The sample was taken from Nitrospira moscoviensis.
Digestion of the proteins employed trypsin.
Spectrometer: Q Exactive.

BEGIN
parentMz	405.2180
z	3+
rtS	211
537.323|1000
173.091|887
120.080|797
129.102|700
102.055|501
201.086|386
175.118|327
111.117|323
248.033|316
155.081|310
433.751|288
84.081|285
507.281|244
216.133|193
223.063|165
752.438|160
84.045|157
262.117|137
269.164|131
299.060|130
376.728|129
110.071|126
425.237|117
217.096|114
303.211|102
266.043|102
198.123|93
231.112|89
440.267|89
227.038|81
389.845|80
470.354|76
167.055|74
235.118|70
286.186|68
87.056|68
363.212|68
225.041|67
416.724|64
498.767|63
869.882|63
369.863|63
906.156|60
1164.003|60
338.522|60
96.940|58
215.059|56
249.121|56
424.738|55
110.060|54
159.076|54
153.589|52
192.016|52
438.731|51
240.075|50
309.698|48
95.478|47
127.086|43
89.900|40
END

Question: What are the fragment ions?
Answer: 537.323 -> y4 | 173.091 -> a2 | 120.080 -> imm F | 102.055 -> imm E | 201.086 -> b2 | 175.118 -> y1 | 433.751 -> y7²⁺ | 84.081 -> imm K-NH3 | 507.281 -> y8²⁺ | 216.133 -> internal SK | 752.438 -> y6 | 84.045 -> imm E-H2O | 262.117 -> internal FN | 269.164 -> y4²⁺ | 376.728 -> y6²⁺ | 110.071 -> imm H | 425.237 -> y7-NH3²⁺ | 303.211 -> y2 | 198.123 -> internal SK-H2O | 440.267 -> y3 | 235.118 -> internal PH | 286.186 -> y2-NH3 | 87.056 -> imm N | 363.212 -> internal KPH | 498.767 -> y8-NH3²⁺ | 338.522 -> y8³⁺ | 424.738 -> y7-H2O²⁺

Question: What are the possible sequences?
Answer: AEFNSKPHKR - confident, 99%